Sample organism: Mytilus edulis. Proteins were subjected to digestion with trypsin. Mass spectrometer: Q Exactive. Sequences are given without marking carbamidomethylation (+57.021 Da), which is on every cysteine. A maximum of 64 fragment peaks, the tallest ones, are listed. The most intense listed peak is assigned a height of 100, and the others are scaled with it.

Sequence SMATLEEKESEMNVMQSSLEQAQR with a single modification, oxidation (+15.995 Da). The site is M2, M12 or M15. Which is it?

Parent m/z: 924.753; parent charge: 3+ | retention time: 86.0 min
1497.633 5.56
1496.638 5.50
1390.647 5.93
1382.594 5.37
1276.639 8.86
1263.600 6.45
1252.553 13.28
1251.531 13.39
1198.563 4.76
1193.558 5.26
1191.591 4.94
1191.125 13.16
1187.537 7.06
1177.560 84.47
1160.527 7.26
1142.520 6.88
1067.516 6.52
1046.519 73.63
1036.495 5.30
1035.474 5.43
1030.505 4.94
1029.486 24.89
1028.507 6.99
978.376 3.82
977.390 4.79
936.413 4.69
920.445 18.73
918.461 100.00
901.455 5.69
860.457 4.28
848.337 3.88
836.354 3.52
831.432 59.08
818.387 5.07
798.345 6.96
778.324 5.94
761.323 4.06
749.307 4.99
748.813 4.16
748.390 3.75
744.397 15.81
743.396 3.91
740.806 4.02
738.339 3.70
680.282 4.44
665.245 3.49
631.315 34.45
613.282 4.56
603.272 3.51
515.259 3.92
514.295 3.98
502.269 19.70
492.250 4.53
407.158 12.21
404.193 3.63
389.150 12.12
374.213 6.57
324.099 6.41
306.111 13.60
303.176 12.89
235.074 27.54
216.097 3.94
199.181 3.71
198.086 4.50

There is a fit between b2 at 235.074, b3 at 306.111 and b11 at 1251.531 and M2, and none between b2 at 235.074, b3 at 306.111 and b11 at 1251.531 and M12. The ions b2 at 235.074, b3 at 306.111 and y10 at 1177.560 fit M2 and not M15. The peptide is SM(ox)ATLEEKESEMNVMQSSLEQAQR, with the modification on M2.

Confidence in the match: near certain
Peak annotations: internal QS-H2O 198.09, internal QS 216.10, b2 235.07, y2 303.18, b3 306.11, y3 374.21, b4-H2O 389.15, b4 407.16, y4 502.27, y5 631.32, y6 744.40, b13++ 748.81, b13++ iso1 749.31, b7 778.32, b14++ 798.35, y7 831.43, y8 918.46, y9-H2O 1028.51, y9-NH3 1029.49, b9 1035.47, y9 1046.52, y10-NH3 1160.53, y10 1177.56, b11-CH4SO 1187.54, b11 1251.53, y11 1276.64